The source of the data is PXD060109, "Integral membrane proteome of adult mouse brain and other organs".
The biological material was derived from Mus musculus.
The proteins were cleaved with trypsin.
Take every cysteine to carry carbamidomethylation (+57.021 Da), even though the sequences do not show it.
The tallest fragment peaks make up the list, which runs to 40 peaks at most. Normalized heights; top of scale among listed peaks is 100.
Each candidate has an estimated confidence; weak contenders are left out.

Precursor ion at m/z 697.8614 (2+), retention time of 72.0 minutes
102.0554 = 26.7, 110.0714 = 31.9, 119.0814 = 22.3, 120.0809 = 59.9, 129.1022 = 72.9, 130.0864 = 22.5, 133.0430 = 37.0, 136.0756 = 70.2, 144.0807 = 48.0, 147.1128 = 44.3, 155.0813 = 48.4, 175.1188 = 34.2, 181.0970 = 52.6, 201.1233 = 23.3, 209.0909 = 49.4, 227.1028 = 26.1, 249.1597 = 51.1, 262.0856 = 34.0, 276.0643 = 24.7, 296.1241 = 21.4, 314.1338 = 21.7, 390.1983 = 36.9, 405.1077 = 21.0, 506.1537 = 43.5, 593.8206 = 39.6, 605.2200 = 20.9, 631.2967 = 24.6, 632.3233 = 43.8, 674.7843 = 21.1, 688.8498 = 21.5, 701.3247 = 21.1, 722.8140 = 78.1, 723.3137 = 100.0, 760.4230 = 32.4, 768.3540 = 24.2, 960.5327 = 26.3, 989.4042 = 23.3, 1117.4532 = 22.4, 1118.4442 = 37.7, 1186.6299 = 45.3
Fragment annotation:
147.1128  y1 +K
390.1983  y4 +AGD
632.3233  y6 +LE
760.4230  y7 +K
960.5327  y9 +SL
1186.6299  y11 +PE
593.8206  y11²⁺
209.0909  b2 +(pyro)-QP
129.1022  y1-H2O
130.0864  y1-NH3
181.0970  a2
688.8498  prec-H2O²⁺
296.1241  int PES-H2O
314.1338  int PES
102.0554  E immonium
Putative peptide: (pyro)-QPPESLKLEAGDK (very strong, 99%)
Mass error: -0.5 ppm; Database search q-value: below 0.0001; Protein: NADH dehydrogenase [ubiquinone] iron-sulfur protein 3, mitochondrial (Ndufs3, Q9DCT2); Organism: Mus musculus; Precursor neutral mass: 1393.708 Da